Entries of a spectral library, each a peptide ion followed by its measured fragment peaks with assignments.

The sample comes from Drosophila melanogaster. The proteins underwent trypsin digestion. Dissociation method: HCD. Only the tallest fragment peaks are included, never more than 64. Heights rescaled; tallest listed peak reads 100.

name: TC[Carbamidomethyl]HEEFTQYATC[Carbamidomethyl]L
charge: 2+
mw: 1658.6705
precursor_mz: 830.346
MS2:
110.072 (Intensität 25) = H immonium
119.082 (Intensität 23)
120.081 (Intensität 43) = F immonium
129.103 (Intensität 72)
130.087 (Intensität 11)
133.044 (Intensität 33) = C(cam) immonium
136.076 (Intensität 100) = Y immonium
147.113 (Intensität 18)
175.120 (Intensität 17)
184.073 (Intensität 12)
185.166 (Intensität 11)
212.067 (Intensität 25)
213.161 (Intensität 12)
226.120 (Intensität 31)
229.093 (Intensität 83)
230.114 (Intensität 10)
234.091 (Intensität 10) = a2
235.108 (Intensität 11)
244.130 (Intensität 10)
244.166 (Intensität 39)
246.128 (Intensität 13)
262.087 (Intensität 63) = b2
267.109 (Intensität 15)
274.123 (Intensität 23) = y2-18
275.107 (Intensität 16)
278.115 (Intensität 10)
284.162 (Intensität 24)
288.204 (Intensität 12)
292.133 (Intensität 92) = y2
300.157 (Intensität 12)
303.402 (Intensität 73)
315.112 (Intensität 11)
328.163 (Intensität 10)
360.135 (Intensität 20)
375.171 (Intensität 12) = y3-18
393.182 (Intensität 27) = y3
399.146 (Intensität 14) = b3
418.232 (Intensität 48)
446.208 (Intensität 12) = y4-18
456.216 (Intensität 11)
457.218 (Intensität 15)
528.189 (Intensität 14) = b4
531.318 (Intensität 11)
550.302 (Intensität 12)
569.301 (Intensität 11)
570.302 (Intensität 30)
573.340 (Intensität 11)
598.739 (Intensität 10) = b9(2+)
657.233 (Intensität 19) = b5
673.414 (Intensität 14)
735.371 (Intensität 13)
751.344 (Intensität 13)
804.303 (Intensität 37) = b6
887.338 (Intensität 23) = b7-18
905.349 (Intensität 12) = b7
963.527 (Intensität 17)
987.590 (Intensität 29)
1015.398 (Intensität 11) = b8-18
1033.407 (Intensität 46) = b8
1157.607 (Intensität 21)
1178.463 (Intensität 12) = b9-18
1196.467 (Intensität 19) = b9
1267.508 (Intensität 23) = b10
1300.643 (Intensität 33)
$$$$
Certainty: 0.99

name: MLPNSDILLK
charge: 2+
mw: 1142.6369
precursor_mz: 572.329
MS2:
101.072 (Intensität 4)
102.056 (Intensität 4)
104.054 (Intensität 13) = M immonium
110.072 (Intensität 23)
120.081 (Intensität 20)
129.103 (Intensität 30) = y1-18
130.087 (Intensität 5) = y1-17
133.044 (Intensität 3)
133.062 (Intensität 15)
136.076 (Intensität 17)
143.118 (Intensität 5)
147.077 (Intensität 6)
147.113 (Intensität 11) = y1
157.134 (Intensität 5)
158.093 (Intensität 4)
159.093 (Intensität 3)
169.134 (Intensität 5)
171.113 (Intensität 4)
172.116 (Intensität 11)
173.129 (Intensität 3)
175.120 (Intensität 23)
179.049 (Intensität 7)
182.082 (Intensität 3)
183.150 (Intensität 3)
185.129 (Intensität 3)
185.166 (Intensität 4)
187.108 (Intensität 5)
197.129 (Intensität 5)
200.140 (Intensität 4)
201.124 (Intensität 6)
212.104 (Intensität 6)
215.140 (Intensität 3)
217.138 (Intensität 31) = a2
223.156 (Intensität 7)
227.104 (Intensität 3)
228.136 (Intensität 3)
232.131 (Intensität 3)
245.132 (Intensität 6) = b2
251.150 (Intensität 4)
260.197 (Intensität 5) = y2
267.150 (Intensität 4)
271.177 (Intensität 5)
286.140 (Intensität 7)
288.186 (Intensität 4)
288.204 (Intensität 100)
295.144 (Intensität 6)
303.387 (Intensität 12)
303.410 (Intensität 17)
322.189 (Intensität 5)
386.204 (Intensität 5)
414.163 (Intensität 6) = PNSD internal
441.751 (Intensität 4) = y8-17(2+)
450.264 (Intensität 9) = y8(2+)
486.366 (Intensität 4) = y4
499.247 (Intensität 3)
527.249 (Intensität 6) = PNSDI internal
556.312 (Intensität 5)
566.299 (Intensität 5)
640.332 (Intensität 7) = PNSDIL internal
661.369 (Intensität 15)
673.872 (Intensität 8)
688.425 (Intensität 6) = y6
802.472 (Intensität 11) = y7
899.525 (Intensität 23) = y8
$$$$
Certainty: 0.99